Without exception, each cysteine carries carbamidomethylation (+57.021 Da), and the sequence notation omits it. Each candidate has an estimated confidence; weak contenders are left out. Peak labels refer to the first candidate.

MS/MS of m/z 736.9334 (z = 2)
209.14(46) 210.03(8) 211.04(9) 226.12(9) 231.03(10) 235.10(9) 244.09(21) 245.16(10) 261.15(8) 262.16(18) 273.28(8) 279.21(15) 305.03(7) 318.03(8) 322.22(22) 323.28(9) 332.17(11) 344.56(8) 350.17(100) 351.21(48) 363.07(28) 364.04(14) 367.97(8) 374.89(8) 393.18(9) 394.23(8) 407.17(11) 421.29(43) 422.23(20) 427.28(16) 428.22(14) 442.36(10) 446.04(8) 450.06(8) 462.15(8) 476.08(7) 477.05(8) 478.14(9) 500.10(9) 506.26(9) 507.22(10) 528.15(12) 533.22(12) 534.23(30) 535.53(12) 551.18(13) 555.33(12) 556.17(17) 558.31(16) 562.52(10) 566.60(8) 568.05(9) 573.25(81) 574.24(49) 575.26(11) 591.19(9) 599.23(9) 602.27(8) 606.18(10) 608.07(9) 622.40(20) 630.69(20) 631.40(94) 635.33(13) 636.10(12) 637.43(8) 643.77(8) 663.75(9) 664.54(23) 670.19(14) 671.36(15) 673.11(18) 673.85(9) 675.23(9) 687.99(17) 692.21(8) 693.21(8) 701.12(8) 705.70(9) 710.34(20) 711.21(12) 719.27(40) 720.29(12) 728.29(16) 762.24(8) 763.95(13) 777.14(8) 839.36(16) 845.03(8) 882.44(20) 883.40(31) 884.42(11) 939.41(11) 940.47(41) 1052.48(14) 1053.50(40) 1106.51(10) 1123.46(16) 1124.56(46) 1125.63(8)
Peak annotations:
y2: 262.16
y3: 363.07
y4: 476.08
y5: 573.25
y6: 710.34
y8: 939.41
y9: 1052.48
y10: 1123.46
y10++: 562.52
b3: 350.17
b4: 421.29
b5: 534.23
b6: 635.33
y2-H2O: 244.09
y6-H2O: 692.21
b3-H2O: 332.17
b8-H2O: 882.44
a3: 322.22
a4: 393.18
a5: 506.26
y6 M+1: 711.21
Best candidate: VIHALTKHPLTDK, firm, 99%
Theoretical neutral mass: 1471.8511 Da; Cleavages seen: 9 of 12; Protein match: Transaldolase (tal, P19669); Protein positions: 189-201

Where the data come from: The sample is from Bacillus subtilis subsp. subtilis NCIB 3610 = ATCC 6051 = DSM 10. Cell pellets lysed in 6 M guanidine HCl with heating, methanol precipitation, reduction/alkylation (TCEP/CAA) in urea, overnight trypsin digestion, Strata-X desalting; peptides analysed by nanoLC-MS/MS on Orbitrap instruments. Experimental condition: strain: NCIB 3610; material: pellicle biofilm cells; time: 28 h. enzyme=trypsin. Ion dissociation was performed by HCD. Low-resolution MS/MS; allow 0.5 m/z on fragment masses.